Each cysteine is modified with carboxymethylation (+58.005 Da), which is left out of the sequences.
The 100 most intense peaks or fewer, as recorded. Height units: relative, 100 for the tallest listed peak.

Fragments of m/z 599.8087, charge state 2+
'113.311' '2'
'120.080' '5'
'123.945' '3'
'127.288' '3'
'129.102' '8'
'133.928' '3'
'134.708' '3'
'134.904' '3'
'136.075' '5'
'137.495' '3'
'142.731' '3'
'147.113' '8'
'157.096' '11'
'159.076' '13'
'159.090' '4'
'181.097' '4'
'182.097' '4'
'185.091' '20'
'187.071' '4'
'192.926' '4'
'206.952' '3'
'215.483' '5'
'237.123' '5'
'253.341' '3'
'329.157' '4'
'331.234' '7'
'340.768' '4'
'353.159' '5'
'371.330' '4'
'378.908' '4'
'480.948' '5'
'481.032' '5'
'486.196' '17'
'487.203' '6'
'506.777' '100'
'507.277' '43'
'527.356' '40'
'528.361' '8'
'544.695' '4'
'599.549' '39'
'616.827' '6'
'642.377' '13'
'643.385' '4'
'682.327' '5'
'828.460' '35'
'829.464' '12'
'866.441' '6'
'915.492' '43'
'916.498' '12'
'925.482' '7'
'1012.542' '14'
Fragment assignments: 147.11 is y(1) +K, 331.23 is y(3) +AL, 527.36 is y(5) +PV, 642.38 is y(6) +D, 828.46 is y(7) +W, 915.49 is y(8) +S, 1012.54 is y(9) +P, 506.78 is y(9)^2, 187.07 is b(2) +DA, 129.10 is y(1)-H2O, 159.08 is a(2), 157.10 is int PS-CO, 185.09 is int PS, 486.20 is int PSWD, 159.09 is immonium W, 487.20 is int PSWD M+1, 507.28 is y(9)^2 M+1, 528.36 is y(5) M+1, 643.39 is y(6) M+1, 829.46 is y(7) M+1, 916.50 is y(8) M+1
Leading candidate: DAPSWDPVALK (99%)
Molecular formula: C55H83N13O17; Calculated monoisotopic mass: 1197.6030 Da; Bonds covered: 7 of 10; Taxon: Homo sapiens; Measured neutral mass: 1197.603 Da; Order taken from the database: D1-A2, P7-V8, A9-L10

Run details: The sample was sourced from Homo sapiens. Conditions of this sample: strain: adipose-derived mesenchymal stromal cells; material: conditioned medium; treatment: none (resting); extract: proteins retained on 3 kDa filter. The peptides come from proteins digested with trypsin. Data were collected on Orbitrap Fusion.